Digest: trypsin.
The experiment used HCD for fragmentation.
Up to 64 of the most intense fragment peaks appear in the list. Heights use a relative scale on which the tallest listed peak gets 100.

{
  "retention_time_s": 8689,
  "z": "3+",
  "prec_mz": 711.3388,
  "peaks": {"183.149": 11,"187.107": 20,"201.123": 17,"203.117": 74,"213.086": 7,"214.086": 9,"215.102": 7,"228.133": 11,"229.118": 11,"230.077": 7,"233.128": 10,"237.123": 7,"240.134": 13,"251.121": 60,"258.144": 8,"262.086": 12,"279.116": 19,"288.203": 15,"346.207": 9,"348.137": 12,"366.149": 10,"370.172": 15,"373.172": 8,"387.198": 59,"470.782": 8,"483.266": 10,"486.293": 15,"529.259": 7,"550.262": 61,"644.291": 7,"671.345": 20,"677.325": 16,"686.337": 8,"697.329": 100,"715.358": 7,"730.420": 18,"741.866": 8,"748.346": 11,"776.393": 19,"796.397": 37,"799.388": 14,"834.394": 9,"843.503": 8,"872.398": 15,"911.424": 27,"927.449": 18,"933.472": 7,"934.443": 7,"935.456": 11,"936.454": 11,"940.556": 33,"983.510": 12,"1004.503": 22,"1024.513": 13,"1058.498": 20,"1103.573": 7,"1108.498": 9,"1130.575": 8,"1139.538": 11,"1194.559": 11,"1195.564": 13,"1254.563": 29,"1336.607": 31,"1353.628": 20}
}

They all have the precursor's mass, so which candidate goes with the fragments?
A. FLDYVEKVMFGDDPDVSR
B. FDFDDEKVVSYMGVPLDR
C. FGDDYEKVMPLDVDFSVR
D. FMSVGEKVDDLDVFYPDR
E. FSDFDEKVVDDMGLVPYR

The answer is D.

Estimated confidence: near certain, 99%
Ions assigned: internal SV 187.107 | internal DL-CO 201.123 | internal PD 213.086 | internal VD 215.102 | internal DL 229.118 | internal EK-H2O 240.134 | a2+ 251.121 | internal EK 258.144 | b2+ 279.116 | b3-H2O+ 348.137 | b3+ 366.149 | y3-NH3+ 370.172 | internal SVGE 373.172 | y3+ 387.198 | y4+ 550.262 | y11++ 677.325 | y5+ 697.329 | y6+ 796.397 | y14++ 834.394 | y7+ 911.424 | y16++ 927.449 | y8+ 1024.513 | b10+ 1108.498 | y9+ 1139.538 | y10+ 1254.563 | b12+ 1336.607 | y11+ 1353.628